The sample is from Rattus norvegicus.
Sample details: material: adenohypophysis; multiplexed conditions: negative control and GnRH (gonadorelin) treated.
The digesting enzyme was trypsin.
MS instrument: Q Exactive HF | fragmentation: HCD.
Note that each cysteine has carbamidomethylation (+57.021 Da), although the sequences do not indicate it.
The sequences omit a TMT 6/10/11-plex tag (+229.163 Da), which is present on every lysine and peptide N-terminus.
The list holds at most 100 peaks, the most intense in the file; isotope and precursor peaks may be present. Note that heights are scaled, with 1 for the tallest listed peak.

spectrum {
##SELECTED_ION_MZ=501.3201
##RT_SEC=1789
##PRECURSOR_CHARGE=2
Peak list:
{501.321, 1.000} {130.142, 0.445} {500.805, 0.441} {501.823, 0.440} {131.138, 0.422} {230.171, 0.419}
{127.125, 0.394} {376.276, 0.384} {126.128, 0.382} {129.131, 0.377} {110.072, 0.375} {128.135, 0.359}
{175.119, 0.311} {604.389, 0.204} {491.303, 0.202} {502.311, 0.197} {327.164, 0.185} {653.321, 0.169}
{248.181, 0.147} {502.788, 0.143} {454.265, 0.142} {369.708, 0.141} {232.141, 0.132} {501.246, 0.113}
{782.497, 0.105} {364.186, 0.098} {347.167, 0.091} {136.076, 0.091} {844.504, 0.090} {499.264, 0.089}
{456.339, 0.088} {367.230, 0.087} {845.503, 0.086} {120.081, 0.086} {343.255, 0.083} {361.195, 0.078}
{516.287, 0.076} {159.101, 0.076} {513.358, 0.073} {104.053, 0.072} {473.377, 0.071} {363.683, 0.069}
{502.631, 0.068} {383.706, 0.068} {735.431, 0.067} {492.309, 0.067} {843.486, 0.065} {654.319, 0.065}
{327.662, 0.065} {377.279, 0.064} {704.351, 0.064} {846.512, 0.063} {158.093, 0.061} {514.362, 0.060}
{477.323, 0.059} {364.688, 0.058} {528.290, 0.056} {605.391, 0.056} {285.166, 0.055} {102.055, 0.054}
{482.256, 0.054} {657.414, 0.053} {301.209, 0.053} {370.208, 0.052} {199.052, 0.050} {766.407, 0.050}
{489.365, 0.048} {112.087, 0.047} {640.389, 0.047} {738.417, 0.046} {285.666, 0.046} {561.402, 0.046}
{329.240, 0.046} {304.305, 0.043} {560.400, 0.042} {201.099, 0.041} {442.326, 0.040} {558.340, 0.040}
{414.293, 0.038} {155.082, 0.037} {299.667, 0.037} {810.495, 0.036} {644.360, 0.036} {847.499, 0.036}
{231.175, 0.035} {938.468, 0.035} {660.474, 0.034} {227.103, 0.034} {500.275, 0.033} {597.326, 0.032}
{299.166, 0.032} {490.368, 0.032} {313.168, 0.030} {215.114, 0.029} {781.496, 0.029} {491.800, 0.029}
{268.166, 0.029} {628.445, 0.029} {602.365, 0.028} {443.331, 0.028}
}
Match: AVASVLGR [highly likely, 90%]
Chemical formula: C41[13C]4H81N12[15N]O12 | Precursor error: +2.4 ppm | Matched intensity: 43% | Bonds covered: 6 of 7 | Taxon: Rattus norvegicus | Measured neutral mass: 1000.626 Da
Marked peaks:
- immonium R-NH3, 112.087
- reporter ion, 126.128
- reporter ion, 127.125
- reporter ion, 128.135
- reporter ion, 129.131
- reporter ion, 130.142
- reporter ion, 131.138
- y1-NH3, 158.093
- y1, 175.119
- y2-NH3, 215.114
- whole tag, 230.171
- whole tag iso1, 231.175
- y2, 232.141
- b1, 301.209
- precursor(2+), 501.321
- precursor(2+) iso1, 501.823
- b4, 558.340
- y6, 602.365
- b5, 657.414